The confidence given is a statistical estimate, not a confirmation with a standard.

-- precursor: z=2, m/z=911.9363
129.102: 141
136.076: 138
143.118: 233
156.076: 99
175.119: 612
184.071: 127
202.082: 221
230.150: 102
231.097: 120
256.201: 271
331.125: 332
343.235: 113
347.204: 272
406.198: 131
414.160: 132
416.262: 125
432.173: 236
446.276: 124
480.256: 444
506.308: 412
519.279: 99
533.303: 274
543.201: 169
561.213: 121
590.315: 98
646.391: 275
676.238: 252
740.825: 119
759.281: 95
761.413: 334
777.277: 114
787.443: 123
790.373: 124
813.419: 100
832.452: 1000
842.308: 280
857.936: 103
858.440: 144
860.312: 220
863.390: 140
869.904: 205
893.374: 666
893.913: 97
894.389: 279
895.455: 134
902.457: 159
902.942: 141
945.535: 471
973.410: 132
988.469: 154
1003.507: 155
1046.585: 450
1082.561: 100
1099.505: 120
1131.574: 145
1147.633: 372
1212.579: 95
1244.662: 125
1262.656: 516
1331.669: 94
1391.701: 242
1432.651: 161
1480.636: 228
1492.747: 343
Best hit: [+57.0215]-SGETEDTTIADLSVATR (70%)
Measured neutral mass: 1821.858 Da
Labelled peaks: [(175.12, "y(1)"), (184.07, "b(2)-H2O"), (202.08, "b(2)"), (231.10, "int. ET"), (331.13, "b(3)"), (347.20, "y(3)"), (414.16, "b(4)-H2O"), (432.17, "b(4)"), (446.28, "y(4)"), (533.30, "y(5)"), (543.20, "b(5)-H2O"), (561.21, "b(5)"), (646.39, "y(6)"), (676.24, "b(6)"), (759.28, "b(7)-H2O"), (761.41, "y(7)"), (832.45, "y(8)"), (945.54, "y(9)"), (973.41, "b(9)-H2O"), (1046.59, "y(10)"), (1147.63, "y(11)"), (1262.66, "y(12)"), (1391.70, "y(13)"), (1492.75, "y(14)")]

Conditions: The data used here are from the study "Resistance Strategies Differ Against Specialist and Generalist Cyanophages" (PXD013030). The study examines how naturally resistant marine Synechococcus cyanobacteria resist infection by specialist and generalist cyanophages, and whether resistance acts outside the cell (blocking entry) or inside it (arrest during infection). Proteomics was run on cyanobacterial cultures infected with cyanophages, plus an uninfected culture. Recorded for this sample: organism: Synechococcus; treatment: cyanophage infection. The protease used was trypsin. Mass spectrometer: Q Exactive. Fragmentation method: HCD.